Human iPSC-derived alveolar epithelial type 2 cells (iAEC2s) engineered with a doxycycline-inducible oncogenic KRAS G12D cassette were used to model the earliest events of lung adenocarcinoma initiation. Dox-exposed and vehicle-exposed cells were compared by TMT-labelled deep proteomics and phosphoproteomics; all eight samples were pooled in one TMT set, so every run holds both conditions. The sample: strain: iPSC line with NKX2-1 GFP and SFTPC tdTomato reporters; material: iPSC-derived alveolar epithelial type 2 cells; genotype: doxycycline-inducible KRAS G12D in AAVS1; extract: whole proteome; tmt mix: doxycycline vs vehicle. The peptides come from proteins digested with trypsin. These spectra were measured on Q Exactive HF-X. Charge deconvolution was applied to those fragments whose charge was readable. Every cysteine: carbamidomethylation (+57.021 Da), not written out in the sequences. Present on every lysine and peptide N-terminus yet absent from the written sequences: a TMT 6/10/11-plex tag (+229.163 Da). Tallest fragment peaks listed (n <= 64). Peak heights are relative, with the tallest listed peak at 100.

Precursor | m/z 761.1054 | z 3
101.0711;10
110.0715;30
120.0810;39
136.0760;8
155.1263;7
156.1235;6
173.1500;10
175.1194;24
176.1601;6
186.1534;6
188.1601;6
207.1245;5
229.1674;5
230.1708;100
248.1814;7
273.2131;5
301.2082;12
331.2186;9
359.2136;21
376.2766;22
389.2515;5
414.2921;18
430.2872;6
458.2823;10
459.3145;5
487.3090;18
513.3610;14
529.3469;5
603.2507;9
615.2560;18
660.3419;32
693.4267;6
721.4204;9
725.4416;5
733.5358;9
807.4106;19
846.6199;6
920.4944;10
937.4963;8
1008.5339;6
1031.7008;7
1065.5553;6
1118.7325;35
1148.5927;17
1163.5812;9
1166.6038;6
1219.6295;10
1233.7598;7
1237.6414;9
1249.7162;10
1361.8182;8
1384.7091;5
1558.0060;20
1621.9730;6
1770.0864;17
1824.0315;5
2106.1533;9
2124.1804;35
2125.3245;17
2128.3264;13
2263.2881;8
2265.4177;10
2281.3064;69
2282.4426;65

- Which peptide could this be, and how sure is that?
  {"EVSDFIQDSGQIKK": "high"}

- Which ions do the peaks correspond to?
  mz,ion
101.0711,Q immonium
120.0810,F immonium
230.1708,cleaved tag
331.2186,a1
359.2136,b1
376.2766,y1
430.2872,a2
458.2823,b2
660.3419,b4
733.5358,y2
807.4106,b5
846.6199,y3
920.4944,b6
1031.7008,y5
1118.7325,y6
1163.5812,b8
1233.7598,y7
1361.8182,y8
1621.9730,y10
1824.0315,y12
2281.3064,parent

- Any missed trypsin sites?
  n = 1; after K13.

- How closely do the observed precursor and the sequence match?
  A theoretical m/z of 761.1051 puts the error at +0.4 ppm.

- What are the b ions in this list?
  b1, b2, b4, b5, b6 and b8.

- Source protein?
  Sperm-associated antigen 7 (SPAG7, O75391), residues 55 to 68.